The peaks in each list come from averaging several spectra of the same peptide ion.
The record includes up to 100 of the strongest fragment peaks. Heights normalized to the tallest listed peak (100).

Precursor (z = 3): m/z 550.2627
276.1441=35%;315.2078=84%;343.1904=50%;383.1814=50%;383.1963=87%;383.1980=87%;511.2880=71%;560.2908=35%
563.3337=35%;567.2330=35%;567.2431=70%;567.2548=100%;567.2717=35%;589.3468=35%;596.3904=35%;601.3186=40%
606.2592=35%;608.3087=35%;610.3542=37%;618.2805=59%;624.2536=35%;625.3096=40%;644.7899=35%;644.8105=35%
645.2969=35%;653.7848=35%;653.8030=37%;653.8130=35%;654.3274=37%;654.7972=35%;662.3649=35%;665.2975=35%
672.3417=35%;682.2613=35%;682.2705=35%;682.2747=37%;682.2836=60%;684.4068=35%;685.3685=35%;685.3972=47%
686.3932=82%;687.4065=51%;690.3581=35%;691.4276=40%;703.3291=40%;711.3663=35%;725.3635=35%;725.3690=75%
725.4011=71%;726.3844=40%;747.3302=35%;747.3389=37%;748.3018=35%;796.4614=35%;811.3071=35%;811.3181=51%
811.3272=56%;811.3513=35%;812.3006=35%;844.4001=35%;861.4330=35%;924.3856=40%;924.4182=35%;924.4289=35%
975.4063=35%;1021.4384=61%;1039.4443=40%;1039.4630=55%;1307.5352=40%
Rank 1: VSGVPAVDLEDGEM[+15.9949]KS (99%)
Chemical formula: C68H113N17O28S | Matched intensity: 32% | Order taken from the database: V1-G3, P5-A6, G12-S16
Labelled peaks:
ion	m/z
int. PAVD	383.20
a4	315.21
b8	725.37
b6	511.29
y5	567.24
y9-H2O	1021.44
y6-CH4SO	618.28
y7	811.32
b4	343.19
int. PAVDLE	625.31
y13²⁺	703.33
b8+i	726.38
y8	924.39
y9	1039.44
b7	610.35
y12²⁺	653.80
y6	682.27
y12-H2O²⁺	644.79
y12-NH3²⁺	645.30

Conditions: The sample is from Zea mays. Ion dissociation was performed by CID.